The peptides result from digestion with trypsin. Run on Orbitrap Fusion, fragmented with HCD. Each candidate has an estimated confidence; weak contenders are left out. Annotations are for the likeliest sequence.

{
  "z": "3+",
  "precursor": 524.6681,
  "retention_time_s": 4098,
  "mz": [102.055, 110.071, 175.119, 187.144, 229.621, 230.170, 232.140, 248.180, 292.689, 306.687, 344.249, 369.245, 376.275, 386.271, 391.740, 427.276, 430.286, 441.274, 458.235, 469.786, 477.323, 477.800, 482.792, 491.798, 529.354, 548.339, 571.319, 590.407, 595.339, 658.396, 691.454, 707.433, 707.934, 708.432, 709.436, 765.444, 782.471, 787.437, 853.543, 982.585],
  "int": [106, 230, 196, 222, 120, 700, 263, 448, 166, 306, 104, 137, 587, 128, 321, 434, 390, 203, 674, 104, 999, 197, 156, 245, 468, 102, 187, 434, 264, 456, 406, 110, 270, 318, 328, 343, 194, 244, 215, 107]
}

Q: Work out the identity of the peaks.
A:
376.275 y(1)+ +K(+229.16)
477.323 y(2)+ +T
590.407 y(3)+ +L
691.454 y(4)+ +T
386.271 b(1)+ +(+229.16)-R
306.687 b(3)++ +PE
782.471 b(5)+ +LG
391.740 b(5)++
441.274 b(6)++ +V
982.585 b(7)+ +T
491.798 b(7)++
548.339 b(8)++ +L
595.339 b(3)-NH3+
707.433 b(4)-H2O+
765.444 b(5)-NH3+
482.792 b(7)-H2O++
102.055 imm. E
230.170 tag ion

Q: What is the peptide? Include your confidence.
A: (+229.16)-RPELGVTLTK(+229.16) (confident)